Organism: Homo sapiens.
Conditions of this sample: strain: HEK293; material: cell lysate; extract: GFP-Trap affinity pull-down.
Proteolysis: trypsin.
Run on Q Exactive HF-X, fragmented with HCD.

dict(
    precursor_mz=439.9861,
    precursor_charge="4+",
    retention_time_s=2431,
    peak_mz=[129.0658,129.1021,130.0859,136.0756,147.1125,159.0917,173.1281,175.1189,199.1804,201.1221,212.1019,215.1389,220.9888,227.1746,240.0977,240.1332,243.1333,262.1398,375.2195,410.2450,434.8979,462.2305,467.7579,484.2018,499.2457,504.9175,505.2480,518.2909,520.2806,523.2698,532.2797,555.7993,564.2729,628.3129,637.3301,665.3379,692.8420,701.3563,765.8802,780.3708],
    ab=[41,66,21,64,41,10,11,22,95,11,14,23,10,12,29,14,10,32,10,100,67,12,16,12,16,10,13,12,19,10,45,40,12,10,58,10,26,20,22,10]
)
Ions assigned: 129.1021: y1-H2O, 130.0859: y1-NH3, 136.0756: immonium Y, 147.1125: y1, 199.1804: a2, 215.1389: internal IE-CO, 227.1746: b2, 243.1333: internal IE, 262.1398: y2, 375.2195: y3, 520.2806: y8++, 555.7993: y9++, 637.3301: y10++, 692.8420: y11-NH3++, 701.3563: y11++, 765.8802: y12++
Suggested sequence: LIEQYALREEHIDK
Certainty: secure
Mods: none; Molecular formula: C78H125N21O25; Theoretical neutral mass: 1755.9155 Da; Error: -0.1 ppm; Backbone bonds with an ion: 8 of 13; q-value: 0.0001; Protein match: Gamma-taxilin (TXLNG, Q9NUQ3); Location: 279-292; Stretches of unproven order: L7-H11